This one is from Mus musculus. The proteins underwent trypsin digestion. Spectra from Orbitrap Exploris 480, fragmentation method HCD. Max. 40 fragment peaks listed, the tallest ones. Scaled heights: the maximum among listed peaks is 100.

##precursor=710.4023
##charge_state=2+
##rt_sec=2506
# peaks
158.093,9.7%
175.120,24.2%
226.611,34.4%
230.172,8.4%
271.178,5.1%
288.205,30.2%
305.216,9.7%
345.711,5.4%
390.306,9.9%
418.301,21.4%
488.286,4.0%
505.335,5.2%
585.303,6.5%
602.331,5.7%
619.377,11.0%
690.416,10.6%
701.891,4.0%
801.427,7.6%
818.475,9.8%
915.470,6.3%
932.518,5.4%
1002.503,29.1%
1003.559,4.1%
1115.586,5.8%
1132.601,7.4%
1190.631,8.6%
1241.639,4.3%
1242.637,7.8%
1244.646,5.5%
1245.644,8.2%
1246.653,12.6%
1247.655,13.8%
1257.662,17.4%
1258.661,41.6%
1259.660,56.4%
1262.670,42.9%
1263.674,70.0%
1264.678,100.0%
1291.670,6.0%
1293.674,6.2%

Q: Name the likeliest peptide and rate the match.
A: [TMTpro]-ISNAQNAELR, 99%

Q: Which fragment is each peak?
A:
ion	m/z
y1-17	158.093
y1	175.120
y2-17	271.178
y2	288.205
whole tag	305.216
a1	390.306
b1	418.301
y4	488.286
b2	505.335
y5-17	585.303
y5	602.331
b3	619.377
b4	690.416
parent-17^2	701.891
y7	801.427
b5	818.475
y8	915.470
b6	932.518
y9	1002.503
b7	1003.559
b8	1132.601

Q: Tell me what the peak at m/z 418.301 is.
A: The ion at m/z 418.301 is b1, corresponding to the first residue (I), charge 1+.

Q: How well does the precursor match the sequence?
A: The computed m/z is 710.3974; the error is therefore +6.9 ppm.

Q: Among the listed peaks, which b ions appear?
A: b1, b2, b3, b4, b5, b6, b7 and b8.